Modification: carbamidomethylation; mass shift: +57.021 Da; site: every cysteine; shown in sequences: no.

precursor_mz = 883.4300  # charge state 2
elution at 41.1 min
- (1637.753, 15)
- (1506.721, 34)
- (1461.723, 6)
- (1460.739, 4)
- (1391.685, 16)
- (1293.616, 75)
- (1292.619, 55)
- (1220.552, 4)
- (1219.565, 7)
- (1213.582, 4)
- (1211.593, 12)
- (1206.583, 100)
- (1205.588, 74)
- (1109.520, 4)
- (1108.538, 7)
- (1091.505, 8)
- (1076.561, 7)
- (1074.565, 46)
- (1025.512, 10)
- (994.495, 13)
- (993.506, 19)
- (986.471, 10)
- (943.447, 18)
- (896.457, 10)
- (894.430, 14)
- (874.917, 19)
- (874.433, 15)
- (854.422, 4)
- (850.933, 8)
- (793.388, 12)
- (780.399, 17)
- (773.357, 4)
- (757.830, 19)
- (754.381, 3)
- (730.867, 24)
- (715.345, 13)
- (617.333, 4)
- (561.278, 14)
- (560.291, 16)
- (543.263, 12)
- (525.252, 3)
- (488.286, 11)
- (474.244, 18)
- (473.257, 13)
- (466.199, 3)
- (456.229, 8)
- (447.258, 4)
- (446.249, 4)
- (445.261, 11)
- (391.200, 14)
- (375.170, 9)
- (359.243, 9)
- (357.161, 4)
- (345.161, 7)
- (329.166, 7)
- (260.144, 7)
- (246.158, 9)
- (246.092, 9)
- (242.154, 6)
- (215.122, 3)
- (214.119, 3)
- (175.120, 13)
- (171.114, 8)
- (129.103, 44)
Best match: KMN(+0.98)VSPDVNYEELAR
P(correct): 0.99
Elemental formula: C75H120N20O27S
Precursor mass error: +5.8 ppm
Species: Homo sapiens
Residues the ladder does not order: none
Marked peaks:
175.120 y1
246.158 y2
359.243 y3
488.286 y4
617.333 y5
780.399 y6
894.430 y7
993.506 y8
1108.538 y9
1205.588 y10
1292.619 y11
1391.685 y12
1506.721 y13
1637.753 y14
260.144 b2
375.170 b3
474.244 b4
561.278 b5
773.357 b7
986.471 b9
1091.505 y9-17
357.161 b3-18
456.229 b4-18
543.263 b5-18
854.422 b8-18
446.249 a4
874.433 precursor-18^2+
874.917 precursor-17^2+
214.119 int. VN
1206.583 y10 isotope
1293.616 y11 isotope

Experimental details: The sample was taken from Homo sapiens. Protein digestion was performed with trypsin. Fragmentation used: HCD.